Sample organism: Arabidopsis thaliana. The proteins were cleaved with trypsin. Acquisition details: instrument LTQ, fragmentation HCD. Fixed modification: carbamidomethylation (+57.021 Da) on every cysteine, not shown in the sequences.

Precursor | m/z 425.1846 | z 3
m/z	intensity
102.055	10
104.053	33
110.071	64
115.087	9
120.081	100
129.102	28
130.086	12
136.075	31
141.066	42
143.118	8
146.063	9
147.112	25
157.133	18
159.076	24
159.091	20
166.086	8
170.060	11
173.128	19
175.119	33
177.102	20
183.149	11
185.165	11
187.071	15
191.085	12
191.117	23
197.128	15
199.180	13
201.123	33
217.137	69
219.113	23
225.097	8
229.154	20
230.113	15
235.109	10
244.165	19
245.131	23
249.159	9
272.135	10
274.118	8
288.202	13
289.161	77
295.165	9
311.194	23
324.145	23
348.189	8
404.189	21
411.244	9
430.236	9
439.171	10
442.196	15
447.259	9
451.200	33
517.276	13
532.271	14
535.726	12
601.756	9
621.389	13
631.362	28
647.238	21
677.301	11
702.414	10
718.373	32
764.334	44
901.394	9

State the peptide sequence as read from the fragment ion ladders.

The uncharged mass of the precursor at m/z 425.1846 (3+) is 1272.532 Da.

y fragments, read from the C-terminus, starting with one water and one proton (19.018):
y1 175.119: +156.101 = R
y2 289.161: +114.042 = N
y3 404.189: +115.028 = D
y4 517.276: +113.087 = L/I
y5 677.301: +160.025 = C(+57.02)
y6 764.334: +87.033 = S
y7 901.394: +137.060 = H
Remaining mass between the last y ion and MH+: 372.15 = a mass that would fit W + W

Sequence with mass gaps: (372.15 Da)HSCLDNR. L stands for leucine or isoleucine, which have the same mass.

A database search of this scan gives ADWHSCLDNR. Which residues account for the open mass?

372.15 Da is ADW, whose residues add up to 372.143.
Peptide mass: 1272.531 Da (calculated).

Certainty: 0.99
Assignments: y2 = 289.161; immonium H = 110.071; y6 = 764.334; y7²⁺ = 451.200; y1 = 175.119; a2 = 159.076; y3 = 404.189; immonium W = 159.091; y7-H2O²⁺ = 442.196; b2 = 187.071; y4 = 517.276; y8-NH3²⁺ = 535.726; y5 = 677.301; int DWH = 439.171; y2-NH3 = 272.135; y7 = 901.394; y9²⁺ = 601.756